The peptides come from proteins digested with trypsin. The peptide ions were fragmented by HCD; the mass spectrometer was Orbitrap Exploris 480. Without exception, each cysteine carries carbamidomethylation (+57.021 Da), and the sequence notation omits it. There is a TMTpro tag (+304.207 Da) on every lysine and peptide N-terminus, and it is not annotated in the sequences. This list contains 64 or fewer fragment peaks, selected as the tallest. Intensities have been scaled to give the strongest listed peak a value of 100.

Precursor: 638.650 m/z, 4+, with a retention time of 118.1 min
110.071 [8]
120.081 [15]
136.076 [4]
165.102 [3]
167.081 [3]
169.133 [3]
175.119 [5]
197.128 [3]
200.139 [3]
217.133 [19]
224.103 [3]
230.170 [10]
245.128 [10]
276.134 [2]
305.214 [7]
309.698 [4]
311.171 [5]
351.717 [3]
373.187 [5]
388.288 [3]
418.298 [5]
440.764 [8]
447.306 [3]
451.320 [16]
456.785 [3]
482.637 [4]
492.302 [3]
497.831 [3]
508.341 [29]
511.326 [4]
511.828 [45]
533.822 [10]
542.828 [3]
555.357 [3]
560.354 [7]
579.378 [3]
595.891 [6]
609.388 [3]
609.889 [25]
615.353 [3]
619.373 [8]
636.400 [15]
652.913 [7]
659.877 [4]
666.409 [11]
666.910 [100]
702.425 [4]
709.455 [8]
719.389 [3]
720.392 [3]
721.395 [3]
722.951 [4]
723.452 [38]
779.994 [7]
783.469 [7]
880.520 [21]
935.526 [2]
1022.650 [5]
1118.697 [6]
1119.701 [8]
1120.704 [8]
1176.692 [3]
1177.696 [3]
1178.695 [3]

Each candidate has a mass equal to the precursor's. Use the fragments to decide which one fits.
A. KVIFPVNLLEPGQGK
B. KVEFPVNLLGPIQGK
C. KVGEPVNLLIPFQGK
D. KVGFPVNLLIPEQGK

KVGEPVNLLIPFQGK, labeled C. Tally of matched b and y ions: 3 for A, 3 for B, 15 for C and 4 for D.

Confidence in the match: very strong
Explained peaks: y1+ (451.320) | y2+ (508.341) | y3+ (636.400) | y4+ (783.469) | y5+ (880.520) | y5++ (440.764) | b3++ (447.306) | b4+ (1022.650) | b4++ (511.828) | b5+ (1119.701) | b5++ (560.354) | b6++ (609.889) | b7++ (666.910) | b8++ (723.452) | b9++ (779.994) | y3-NH3+ (619.373) | int. PV-CO (169.133) | int. PV (197.128) | int. PF-CO (217.133) | int. PF (245.128) | int. FQ (276.134) | int. PVN (311.171) | int. PFQ (373.187) | immonium F (120.081) | tag ion (305.214) | b5+ iso1 (1120.704)